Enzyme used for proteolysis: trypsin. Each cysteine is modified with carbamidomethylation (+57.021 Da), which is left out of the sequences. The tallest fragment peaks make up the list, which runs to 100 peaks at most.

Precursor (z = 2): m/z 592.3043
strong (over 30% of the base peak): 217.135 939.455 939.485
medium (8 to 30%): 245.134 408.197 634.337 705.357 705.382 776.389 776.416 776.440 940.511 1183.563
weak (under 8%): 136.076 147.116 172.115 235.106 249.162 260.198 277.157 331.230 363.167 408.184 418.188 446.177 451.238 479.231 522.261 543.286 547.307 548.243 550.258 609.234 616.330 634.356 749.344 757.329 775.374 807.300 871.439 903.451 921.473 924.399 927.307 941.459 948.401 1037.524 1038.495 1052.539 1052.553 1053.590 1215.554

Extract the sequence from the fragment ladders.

The precursor at m/z 592.3043 with charge 2+ has a neutral mass of 1182.594 Da.

In the y series, reading runs from the C-terminus and begins at water plus a proton (19.018):
y2 260.198: +241.180 = a gap consistent with K + L/I
y3 331.230: +71.032 = A
y5 547.307: +216.077 = a gap consistent with D + T, or E + S
y6 634.337: +87.030 = S
y7 705.382: +71.045 = A
y8 776.416: +71.034 = A
y9 939.485: +163.069 = Y
y10 1052.553: +113.068 = L/I
Delta (MH+ - last y): 131.05 = M

b fragments, read from the N-terminus, starting with one proton (1.007):
b2 245.134: +244.127 = a gap consistent with F + P, or L/I + M
b3 408.197: +163.063 = Y
b4 479.231: +71.034 = A
b(n) 924.399: +445.168 = a gap, left open
Whole peptide (MH+, less water) minus the last b ion: 241.19 = a gap consistent with K + L/I

That gives MLYAAS[gap 216.077]A[gap 241.180]; these steps do not settle the rest. Each L may be isoleucine.

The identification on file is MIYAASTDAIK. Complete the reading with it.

TD accounts for the 216.077 gap (calc. 216.075).
IK accounts for the 241.180 gap (calc. 241.179).
Calculated mass 1182.595 Da; observed 1182.594 Da.

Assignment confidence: 0.99
What each peak is: 939.485 y9; 217.135 a2; 705.382 y7; 776.416 y8; 245.134 b2; 634.337 y6; 408.197 b3; 1052.553 y10; 235.106 int YA; 479.231 b4; 547.307 y5; 136.076 Imm-Y; 451.238 a4; 616.330 y6-18; 260.198 y2; 331.230 y3; 924.399 b9; 921.473 y9-18